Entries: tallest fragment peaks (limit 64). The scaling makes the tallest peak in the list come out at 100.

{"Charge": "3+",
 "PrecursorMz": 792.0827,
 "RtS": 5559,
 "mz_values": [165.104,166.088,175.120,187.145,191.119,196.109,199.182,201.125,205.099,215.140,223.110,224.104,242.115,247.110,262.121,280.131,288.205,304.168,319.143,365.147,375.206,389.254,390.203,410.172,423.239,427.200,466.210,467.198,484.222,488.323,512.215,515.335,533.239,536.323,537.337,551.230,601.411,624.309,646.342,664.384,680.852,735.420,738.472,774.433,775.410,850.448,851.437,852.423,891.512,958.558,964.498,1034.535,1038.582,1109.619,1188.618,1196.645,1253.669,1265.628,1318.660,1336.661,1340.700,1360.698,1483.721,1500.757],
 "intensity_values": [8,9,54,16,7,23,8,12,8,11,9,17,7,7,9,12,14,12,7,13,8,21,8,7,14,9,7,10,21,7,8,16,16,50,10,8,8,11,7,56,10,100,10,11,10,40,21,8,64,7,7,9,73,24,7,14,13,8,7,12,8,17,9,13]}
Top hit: TLAHLQEGPSSGSAFK(+27.99)AQFTIR
Probability: 90%
Mods: formylation on K16; Molecular formula: C105H164N30O33; Calculated monoisotopic mass: 2373.2077 Da; Mass error: +7.8 ppm; Explained intensity: 64%
Fragment ions: y1 = 175.120, a2 = 187.145, b2 = 215.140, int. GPS-H2O = 224.104, int. GPS = 242.115, y2 = 288.205, int. FK(+27.99) = 304.168, int. AFK(+27.99) = 375.206, y3 = 389.254, b4 = 423.239, b5 = 536.323, b13-H2O 2+ = 624.309, b6 = 664.384, y6 = 735.420, b7-H2O = 775.410, b8 = 850.448, y7 = 891.512, b10 = 1034.535, y8 = 1038.582, y9 = 1109.619, y10 = 1196.645, y11 = 1253.669, b13 = 1265.628, b14-H2O = 1318.660, b14 = 1336.661, y12 = 1340.700, b15 = 1483.721

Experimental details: The origin of the sample is Bombyx mori. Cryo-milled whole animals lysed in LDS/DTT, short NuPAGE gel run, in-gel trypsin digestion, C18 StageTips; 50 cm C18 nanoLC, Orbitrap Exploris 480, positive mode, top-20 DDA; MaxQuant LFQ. Conditions of this sample: material: whole animal; time: egg, freshly laid (white); stage: egg. Protease: trypsin. Instrument: Orbitrap Exploris 480; fragmentation: HCD.